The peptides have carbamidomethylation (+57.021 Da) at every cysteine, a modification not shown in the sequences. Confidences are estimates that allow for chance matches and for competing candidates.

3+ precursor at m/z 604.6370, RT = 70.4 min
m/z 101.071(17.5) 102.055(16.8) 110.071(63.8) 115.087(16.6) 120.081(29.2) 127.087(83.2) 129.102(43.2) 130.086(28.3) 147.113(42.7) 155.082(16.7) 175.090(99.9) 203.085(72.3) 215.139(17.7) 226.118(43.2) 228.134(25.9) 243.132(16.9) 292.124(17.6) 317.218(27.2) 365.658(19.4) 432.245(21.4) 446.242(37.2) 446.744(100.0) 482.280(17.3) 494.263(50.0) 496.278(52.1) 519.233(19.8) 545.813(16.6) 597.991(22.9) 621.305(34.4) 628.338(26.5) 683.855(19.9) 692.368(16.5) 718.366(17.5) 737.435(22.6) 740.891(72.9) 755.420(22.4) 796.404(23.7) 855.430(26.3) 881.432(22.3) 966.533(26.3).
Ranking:
#1 AMEPQTTVVHNATDGIK (confident, 99%)
PTMs: none
Theoretical neutral mass: 1810.8883 Da
Precursor mass error: +0.5 ppm
Intensity explained: 53%
Bond coverage: 9 of 16
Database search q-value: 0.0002
Protein: Calcium/calmodulin-dependent protein kinase type II subunit gamma (CAMK2G, Q13555)
Residues: 363-379
Observed mass: 1810.889 Da
Termini: one end was not made by the enzyme
Stretches of unproven order: A1-M2, T6-V9, N11-T13, G15-I16
Identified fragments: Q immonium at 101.071, E immonium at 102.055, H immonium at 110.071, y1-18 at 129.102, y1-17 at 130.086, y1 at 147.113, a2 at 175.090, b2 at 203.085, int PQ at 226.118, y3 at 317.218, y4 at 432.245, y14^3 at 494.263, y12^2 at 628.338, y13-17^2 at 683.855, y13^2 at 692.368, y7 at 718.366, y14^2 at 740.891, y15-18^2 at 796.404, y8 at 855.430

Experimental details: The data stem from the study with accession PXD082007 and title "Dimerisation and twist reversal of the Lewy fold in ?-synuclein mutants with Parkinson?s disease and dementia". Sample source (organism): Homo sapiens. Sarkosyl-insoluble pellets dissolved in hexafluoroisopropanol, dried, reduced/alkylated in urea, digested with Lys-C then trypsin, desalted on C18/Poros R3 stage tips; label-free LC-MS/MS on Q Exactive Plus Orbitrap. Experimental condition: material: brain; extract: sarkosyl-insoluble fraction; method: label-free LC-MS/MS, Q Exactive Plus. Digestion: trypsin. Peptide fragmentation: HCD.